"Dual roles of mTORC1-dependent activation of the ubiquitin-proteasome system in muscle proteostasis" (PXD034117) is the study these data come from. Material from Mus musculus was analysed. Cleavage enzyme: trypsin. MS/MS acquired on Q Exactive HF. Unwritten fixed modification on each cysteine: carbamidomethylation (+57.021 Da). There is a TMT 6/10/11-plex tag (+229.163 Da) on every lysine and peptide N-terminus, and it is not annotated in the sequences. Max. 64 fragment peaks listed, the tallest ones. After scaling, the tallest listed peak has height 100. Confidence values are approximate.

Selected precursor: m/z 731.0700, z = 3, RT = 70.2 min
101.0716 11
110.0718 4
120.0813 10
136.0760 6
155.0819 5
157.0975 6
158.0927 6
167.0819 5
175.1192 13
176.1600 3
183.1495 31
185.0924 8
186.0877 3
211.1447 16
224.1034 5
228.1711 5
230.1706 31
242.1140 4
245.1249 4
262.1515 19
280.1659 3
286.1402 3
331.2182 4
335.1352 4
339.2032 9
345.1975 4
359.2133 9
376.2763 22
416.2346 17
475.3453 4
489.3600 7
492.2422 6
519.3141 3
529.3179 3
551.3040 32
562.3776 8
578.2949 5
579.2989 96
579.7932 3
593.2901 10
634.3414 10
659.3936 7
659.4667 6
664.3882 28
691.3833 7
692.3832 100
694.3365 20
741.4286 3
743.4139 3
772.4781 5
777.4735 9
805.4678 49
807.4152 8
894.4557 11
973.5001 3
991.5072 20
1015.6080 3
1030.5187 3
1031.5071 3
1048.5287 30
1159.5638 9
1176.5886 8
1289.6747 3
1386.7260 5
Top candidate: EGYIIPLQGPSLTTTESR
Confidence: high
Modifications: only the fixed ones; Precursor mass error: +6.7 ppm; Intensity explained: 84%; Backbone bonds with an ion: 16 of 17; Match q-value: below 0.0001; Taxon: Mus musculus; Observed mass: 2190.188 Da; Residues the ladder does not order: T15-E16
Annotated peaks:
y1	175.1192
y2	262.1515
y4	492.2422
y5	593.2901
y6	694.3365
y7	807.4152
y8	894.4557
y9	991.5072
y10	1048.5287
y11	1176.5886
y12	1289.6747
y13	1386.7260
b1	359.2133
b2	416.2346
b3	579.2989
b4	692.3832
b5	805.4678
b7	1015.6080
y1-NH3	158.0927
y2-NH3	245.1249
y9-H2O	973.5001
y10-H2O	1030.5187
y10-NH3	1031.5071
y11-NH3	1159.5638
y11-H2O(2+)	579.7932
a1	331.2182
a3	551.3040
a4	664.3882
a5	777.4735
internal GP	155.0819
internal PS-CO	157.0975
internal PS-H2O	167.0819
internal IP-CO	183.1495
internal PS	185.0924
internal QG	186.0877
internal IP	211.1447
internal GPS-H2O	224.1034
internal GPS	242.1140
internal PLQ	339.2032
imm Q	101.0716
imm Y	136.0760
intact tag	230.1706